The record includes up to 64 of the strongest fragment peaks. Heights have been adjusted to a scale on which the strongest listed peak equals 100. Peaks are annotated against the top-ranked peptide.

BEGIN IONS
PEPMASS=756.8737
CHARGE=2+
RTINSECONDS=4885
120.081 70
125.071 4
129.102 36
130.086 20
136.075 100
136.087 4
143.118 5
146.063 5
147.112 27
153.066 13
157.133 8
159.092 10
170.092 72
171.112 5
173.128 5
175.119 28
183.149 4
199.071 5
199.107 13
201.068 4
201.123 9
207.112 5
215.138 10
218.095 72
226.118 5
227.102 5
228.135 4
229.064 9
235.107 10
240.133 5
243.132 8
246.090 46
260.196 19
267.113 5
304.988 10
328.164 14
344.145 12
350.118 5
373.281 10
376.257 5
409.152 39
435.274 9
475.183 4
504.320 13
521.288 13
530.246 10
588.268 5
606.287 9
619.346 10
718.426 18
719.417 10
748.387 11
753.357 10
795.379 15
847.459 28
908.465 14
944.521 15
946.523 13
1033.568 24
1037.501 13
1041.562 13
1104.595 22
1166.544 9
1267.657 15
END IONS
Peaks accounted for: 129.10 = y1-H2O, 130.09 = y1-NH3, 136.08 = Y immonium, 147.11 = y1, 207.11 = YA-CO internal, 218.10 = a2, 229.06 = b2-NH3, 235.11 = YA internal, 246.09 = b2, 260.20 = y2, 344.15 = VED internal, 373.28 = y3, 409.15 = b3, 475.18 = VEDM internal, 504.32 = y4, 619.35 = y5, 748.39 = y6, 847.46 = y7, 946.52 = y8, 1033.57 = y9, 1104.60 = y10, 1267.66 = y11
Best match: NMYASVVEDMILK
Conf.: confident, 99%
Modified residues: none
Monoisotopic mass: 1511.7364 Da
Explained intensity: 52%
Backbone bonds with an ion: 11 of 12
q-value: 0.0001
Source protein: YEATS domain-containing protein 2 (Yeats2, Q3TUF7)
Position in protein: 1335-1347
Organism: Mus musculus
Stretches of unproven order: N1-M2

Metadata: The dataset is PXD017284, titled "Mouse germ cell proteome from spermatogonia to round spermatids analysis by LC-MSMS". The sample under study is from Mus musculus. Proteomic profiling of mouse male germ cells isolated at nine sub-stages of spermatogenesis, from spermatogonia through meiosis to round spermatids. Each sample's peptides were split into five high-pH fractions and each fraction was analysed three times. Experimental condition: material: male germ cells; fraction: fraction 3. Digestion protease: trypsin. Fragmentation was carried out by HCD, with Q Exactive HF as the instrument.